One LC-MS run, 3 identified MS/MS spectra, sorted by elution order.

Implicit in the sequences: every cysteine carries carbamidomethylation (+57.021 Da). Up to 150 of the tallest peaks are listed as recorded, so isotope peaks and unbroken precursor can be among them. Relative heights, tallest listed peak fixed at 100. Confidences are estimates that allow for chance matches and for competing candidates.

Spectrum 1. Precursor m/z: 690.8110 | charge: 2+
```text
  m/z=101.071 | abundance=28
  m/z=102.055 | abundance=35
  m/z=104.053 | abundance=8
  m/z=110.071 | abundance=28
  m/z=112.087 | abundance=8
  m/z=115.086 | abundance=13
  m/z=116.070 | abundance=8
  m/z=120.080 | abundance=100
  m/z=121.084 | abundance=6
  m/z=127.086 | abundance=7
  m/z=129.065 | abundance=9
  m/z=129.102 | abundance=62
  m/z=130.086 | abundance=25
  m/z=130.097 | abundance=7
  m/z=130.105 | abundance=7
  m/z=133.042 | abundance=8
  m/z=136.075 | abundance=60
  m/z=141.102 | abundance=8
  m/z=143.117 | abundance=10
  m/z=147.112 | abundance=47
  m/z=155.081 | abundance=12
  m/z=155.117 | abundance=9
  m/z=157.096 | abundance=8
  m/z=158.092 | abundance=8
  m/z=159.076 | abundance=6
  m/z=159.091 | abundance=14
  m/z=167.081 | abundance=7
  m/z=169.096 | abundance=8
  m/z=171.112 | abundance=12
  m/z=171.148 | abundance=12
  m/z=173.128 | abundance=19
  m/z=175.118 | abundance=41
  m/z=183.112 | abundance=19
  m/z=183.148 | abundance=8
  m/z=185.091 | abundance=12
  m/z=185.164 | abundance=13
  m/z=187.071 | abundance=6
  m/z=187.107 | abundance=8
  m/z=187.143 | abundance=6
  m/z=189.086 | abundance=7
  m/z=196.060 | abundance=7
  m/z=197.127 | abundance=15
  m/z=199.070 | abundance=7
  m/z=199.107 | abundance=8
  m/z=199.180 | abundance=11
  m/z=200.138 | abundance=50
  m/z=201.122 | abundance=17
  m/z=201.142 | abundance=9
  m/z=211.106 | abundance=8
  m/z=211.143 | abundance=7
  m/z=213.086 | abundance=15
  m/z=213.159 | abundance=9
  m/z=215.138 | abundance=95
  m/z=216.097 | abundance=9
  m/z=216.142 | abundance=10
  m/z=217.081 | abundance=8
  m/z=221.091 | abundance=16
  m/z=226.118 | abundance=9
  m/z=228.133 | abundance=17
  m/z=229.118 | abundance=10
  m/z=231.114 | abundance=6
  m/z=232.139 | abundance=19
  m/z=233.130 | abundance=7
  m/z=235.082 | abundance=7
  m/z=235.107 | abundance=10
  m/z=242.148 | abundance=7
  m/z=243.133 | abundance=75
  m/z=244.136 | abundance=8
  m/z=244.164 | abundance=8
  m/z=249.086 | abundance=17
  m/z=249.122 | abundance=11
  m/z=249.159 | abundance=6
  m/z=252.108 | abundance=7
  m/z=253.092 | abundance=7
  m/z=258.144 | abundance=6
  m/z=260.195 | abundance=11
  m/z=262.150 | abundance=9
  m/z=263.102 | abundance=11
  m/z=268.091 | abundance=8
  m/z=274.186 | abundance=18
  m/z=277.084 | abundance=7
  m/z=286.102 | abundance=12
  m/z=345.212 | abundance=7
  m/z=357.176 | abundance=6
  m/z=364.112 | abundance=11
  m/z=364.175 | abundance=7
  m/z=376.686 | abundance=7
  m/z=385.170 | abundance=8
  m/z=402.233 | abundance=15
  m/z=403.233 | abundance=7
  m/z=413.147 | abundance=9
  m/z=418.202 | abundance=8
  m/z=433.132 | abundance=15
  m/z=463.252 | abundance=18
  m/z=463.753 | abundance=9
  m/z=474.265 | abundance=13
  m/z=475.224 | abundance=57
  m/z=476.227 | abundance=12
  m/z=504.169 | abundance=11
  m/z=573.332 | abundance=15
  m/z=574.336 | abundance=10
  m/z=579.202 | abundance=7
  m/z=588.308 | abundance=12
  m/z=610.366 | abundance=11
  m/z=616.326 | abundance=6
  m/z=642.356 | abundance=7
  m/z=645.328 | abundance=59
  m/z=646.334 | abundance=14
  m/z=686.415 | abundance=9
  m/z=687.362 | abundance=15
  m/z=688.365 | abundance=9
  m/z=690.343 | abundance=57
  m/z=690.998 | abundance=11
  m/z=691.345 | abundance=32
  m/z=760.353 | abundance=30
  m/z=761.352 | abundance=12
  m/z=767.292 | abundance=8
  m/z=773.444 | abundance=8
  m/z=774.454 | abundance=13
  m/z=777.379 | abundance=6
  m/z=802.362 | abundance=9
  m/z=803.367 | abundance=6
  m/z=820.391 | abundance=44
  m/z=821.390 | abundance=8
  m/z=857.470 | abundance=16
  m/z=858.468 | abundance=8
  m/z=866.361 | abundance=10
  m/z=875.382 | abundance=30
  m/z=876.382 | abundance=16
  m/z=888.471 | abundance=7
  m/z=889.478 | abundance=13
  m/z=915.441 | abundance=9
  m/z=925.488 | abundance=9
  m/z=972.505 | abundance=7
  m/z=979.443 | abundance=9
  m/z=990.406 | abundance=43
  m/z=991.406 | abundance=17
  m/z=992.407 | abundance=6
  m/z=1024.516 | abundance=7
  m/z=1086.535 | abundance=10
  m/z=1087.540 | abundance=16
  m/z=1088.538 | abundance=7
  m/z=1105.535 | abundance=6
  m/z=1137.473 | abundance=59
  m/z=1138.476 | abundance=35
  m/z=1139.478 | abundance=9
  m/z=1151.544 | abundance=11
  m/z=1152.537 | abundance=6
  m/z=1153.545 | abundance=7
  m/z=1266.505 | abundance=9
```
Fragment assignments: {"102.055": "immonium E", "112.087": "immonium R-NH3", "120.080": "immonium F", "121.084": "immonium F isotope", "158.092": "y1-NH3", "175.118": "y1", "215.138": "a2", "216.142": "a2 isotope", "228.133": "int(GLG)", "232.139": "y2", "243.133": "b2", "244.136": "b2 isotope", "357.176": "int(LGGE)", "418.202": "y4", "475.224": "y5", "476.227": "y5 isotope", "588.308": "y6", "645.328": "y7", "646.334": "y7 isotope", "760.353": "y8", "761.352": "y8 isotope", "875.382": "y9", "876.382": "y9 isotope", "990.406": "y10", "991.406": "y10 isotope", "992.407": "y10 2nd isotope", "1137.473": "y11", "1138.476": "y11 isotope", "1139.478": "y11 2nd isotope"}
Sequence: LEFDDDGLGGEGR at M+1
Match confidence: high
Runners-up: none
Molecular formula: C57H86N16O24 | Order taken from the database: L1-E2, G10-E11

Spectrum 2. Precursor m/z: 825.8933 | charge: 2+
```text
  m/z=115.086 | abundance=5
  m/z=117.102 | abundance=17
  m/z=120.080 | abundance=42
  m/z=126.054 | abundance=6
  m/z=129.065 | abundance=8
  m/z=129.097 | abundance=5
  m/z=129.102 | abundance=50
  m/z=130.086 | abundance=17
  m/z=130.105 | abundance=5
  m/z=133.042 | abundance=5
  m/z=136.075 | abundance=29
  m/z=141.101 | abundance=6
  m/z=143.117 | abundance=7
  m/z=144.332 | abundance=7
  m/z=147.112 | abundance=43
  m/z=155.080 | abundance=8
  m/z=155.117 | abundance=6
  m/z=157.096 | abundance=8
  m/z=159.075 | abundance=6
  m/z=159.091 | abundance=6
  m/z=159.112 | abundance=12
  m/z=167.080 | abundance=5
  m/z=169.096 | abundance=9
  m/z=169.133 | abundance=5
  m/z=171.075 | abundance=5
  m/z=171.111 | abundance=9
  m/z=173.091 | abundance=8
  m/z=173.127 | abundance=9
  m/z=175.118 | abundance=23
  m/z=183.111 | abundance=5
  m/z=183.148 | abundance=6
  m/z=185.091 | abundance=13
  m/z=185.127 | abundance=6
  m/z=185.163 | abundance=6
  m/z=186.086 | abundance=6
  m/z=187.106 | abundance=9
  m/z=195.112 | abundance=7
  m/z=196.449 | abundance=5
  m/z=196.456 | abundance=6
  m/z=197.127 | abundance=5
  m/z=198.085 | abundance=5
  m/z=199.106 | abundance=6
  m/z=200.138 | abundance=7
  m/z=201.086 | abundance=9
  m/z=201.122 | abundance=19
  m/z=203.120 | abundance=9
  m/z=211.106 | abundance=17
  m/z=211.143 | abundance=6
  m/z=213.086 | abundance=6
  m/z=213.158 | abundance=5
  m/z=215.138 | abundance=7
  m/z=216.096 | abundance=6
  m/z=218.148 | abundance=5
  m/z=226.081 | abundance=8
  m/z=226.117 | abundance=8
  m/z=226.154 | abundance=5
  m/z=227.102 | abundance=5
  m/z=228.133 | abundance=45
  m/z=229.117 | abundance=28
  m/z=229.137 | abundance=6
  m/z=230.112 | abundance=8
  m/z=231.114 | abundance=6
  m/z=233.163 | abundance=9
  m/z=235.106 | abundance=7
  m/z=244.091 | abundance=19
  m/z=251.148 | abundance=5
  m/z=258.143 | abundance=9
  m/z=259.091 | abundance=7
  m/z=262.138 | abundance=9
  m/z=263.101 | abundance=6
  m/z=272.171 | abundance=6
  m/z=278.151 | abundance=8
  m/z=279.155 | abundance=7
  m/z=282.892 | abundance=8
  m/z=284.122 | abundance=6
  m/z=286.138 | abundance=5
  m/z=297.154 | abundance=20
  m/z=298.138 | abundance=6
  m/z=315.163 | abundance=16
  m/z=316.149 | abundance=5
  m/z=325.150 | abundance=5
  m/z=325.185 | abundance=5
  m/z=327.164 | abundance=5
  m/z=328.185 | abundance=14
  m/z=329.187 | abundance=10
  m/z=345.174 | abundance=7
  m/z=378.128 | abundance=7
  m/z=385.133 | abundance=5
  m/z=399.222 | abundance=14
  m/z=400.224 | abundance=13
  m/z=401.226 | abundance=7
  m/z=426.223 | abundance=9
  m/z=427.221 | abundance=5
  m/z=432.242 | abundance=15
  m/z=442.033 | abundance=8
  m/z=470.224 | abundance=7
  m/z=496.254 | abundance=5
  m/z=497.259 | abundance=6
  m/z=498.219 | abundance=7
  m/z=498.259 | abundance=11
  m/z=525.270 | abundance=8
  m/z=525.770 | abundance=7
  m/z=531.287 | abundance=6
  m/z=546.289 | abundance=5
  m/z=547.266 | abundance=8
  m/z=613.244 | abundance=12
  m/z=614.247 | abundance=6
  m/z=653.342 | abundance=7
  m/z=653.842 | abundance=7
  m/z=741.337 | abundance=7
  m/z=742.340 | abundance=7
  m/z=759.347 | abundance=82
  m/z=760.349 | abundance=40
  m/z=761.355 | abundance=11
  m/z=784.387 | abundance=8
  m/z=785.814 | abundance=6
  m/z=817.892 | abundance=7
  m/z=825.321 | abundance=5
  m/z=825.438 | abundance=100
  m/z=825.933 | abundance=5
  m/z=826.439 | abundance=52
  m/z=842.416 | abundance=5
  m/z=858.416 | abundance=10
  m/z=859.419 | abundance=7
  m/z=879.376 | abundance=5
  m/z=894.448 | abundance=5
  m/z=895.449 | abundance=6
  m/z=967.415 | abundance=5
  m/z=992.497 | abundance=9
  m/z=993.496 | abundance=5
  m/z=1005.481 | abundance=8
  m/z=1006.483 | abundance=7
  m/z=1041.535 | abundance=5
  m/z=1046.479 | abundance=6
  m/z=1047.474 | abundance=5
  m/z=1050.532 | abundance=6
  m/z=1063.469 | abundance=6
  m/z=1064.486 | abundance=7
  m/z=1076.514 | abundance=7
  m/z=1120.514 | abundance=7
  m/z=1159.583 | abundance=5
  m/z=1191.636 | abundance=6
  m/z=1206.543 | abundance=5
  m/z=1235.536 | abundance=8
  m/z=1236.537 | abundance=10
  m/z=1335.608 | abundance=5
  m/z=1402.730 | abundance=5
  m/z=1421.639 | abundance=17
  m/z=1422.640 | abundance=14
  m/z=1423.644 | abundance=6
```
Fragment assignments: {"120.080": "immonium F", "129.102": "y1-H2O", "130.086": "y1-NH3", "130.105": "y1-H2O isotope", "147.112": "y1", "200.138": "a2", "211.106": "b2-NH3", "228.133": "b2", "229.137": "b2 isotope", "262.138": "y2", "286.138": "int(DGL)", "297.154": "b3-H2O", "298.138": "b3-NH3", "315.163": "b3", "378.128": "int(DDF)", "385.133": "int(PDDG)", "432.242": "y4", "498.219": "int(PDDGL)", "547.266": "y5", "613.244": "int(PDDGLD)", "614.247": "int(PDDGLD) isotope", "741.337": "y7-H2O", "742.340": "y7-H2O isotope", "759.347": "y7", "760.349": "y7 isotope", "761.355": "y7 2nd isotope", "858.416": "y8", "859.419": "y8 isotope", "1005.481": "y9", "1006.483": "y9 isotope", "1120.514": "y10", "1235.536": "y11", "1236.537": "y11 isotope", "1421.639": "y13", "1422.640": "y13 isotope", "1423.644": "y13 2nd isotope"}
Sequence: VQSVDDFVPDDGLDK at M+2
Match confidence: high
Runners-up: none
Molecular formula: C71H109N17O28 | Order taken from the database: V1-Q2, P9-D10, G12-L13

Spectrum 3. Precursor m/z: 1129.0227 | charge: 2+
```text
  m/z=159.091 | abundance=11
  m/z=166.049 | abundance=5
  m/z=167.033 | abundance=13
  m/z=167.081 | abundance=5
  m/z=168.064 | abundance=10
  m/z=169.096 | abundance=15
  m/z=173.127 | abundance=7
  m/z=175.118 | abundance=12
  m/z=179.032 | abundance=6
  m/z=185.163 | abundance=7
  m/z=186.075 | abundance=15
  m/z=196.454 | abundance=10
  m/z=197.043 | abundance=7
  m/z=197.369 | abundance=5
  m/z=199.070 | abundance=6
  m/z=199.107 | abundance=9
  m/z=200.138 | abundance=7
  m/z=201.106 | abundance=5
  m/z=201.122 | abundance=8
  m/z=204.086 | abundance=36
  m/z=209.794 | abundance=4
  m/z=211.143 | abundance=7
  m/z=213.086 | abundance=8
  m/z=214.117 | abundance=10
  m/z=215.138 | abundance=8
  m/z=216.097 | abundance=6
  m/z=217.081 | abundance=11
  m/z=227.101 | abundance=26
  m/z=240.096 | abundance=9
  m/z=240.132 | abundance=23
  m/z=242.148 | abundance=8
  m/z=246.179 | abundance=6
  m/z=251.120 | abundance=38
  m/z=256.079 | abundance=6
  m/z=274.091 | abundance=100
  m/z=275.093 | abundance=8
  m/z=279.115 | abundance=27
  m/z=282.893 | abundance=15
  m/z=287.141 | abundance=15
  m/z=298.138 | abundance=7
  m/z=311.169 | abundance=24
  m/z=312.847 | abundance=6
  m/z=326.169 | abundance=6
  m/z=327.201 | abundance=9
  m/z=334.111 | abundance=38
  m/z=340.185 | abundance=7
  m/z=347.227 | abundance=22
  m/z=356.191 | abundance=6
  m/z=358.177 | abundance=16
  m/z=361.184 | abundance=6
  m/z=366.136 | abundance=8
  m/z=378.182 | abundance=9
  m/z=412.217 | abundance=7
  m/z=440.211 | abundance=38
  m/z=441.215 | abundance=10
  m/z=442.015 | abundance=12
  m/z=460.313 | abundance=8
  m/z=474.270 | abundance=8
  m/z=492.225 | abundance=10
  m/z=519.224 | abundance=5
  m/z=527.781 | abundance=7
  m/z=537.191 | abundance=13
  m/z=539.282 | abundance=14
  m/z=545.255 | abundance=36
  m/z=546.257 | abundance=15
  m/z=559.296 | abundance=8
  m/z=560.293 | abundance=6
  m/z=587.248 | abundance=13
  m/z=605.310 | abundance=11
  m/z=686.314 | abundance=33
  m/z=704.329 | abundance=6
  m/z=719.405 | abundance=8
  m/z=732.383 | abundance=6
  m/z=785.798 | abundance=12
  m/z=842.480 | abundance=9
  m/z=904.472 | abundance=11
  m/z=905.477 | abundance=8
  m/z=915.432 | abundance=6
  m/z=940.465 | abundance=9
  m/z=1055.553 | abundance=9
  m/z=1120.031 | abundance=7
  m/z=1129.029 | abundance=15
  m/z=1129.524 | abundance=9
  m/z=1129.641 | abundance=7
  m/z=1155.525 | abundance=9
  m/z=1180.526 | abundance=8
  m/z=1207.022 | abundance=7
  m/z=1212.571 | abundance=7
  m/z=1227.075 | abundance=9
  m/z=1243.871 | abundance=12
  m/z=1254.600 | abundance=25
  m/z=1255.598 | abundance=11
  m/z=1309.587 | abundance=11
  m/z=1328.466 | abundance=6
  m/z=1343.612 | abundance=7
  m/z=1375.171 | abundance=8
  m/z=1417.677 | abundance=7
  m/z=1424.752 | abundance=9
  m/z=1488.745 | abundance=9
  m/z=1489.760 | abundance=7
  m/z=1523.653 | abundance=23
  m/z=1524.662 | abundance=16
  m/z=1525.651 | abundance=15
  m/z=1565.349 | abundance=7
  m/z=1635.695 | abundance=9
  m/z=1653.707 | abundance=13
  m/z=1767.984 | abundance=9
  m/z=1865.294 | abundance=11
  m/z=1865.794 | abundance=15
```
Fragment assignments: {"159.091": "immonium W", "246.179": "y2", "251.120": "a2", "279.115": "b2", "347.227": "y3", "378.182": "b3", "460.313": "y4", "492.225": "b4", "605.310": "b5", "904.472": "y7", "905.477": "y7 isotope", "1523.653": "y12", "1524.662": "y12 isotope"}
Sequence: MFVNLQSQECDWEEITVK at M+1
Match confidence: fairly high
Runners-up: none
Molecular formula: C98H150N24O33S2 | Order taken from the database: M1-F2, S7-D11, W12-E14, V17-K18

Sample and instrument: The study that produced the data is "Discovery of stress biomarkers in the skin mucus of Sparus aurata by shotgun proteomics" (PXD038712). Sample species: Sparus aurata. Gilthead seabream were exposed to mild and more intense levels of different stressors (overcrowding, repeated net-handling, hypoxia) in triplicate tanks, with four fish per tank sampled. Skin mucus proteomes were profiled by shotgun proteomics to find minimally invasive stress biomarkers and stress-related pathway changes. Digestion enzyme: trypsin. These spectra were measured on Q Exactive.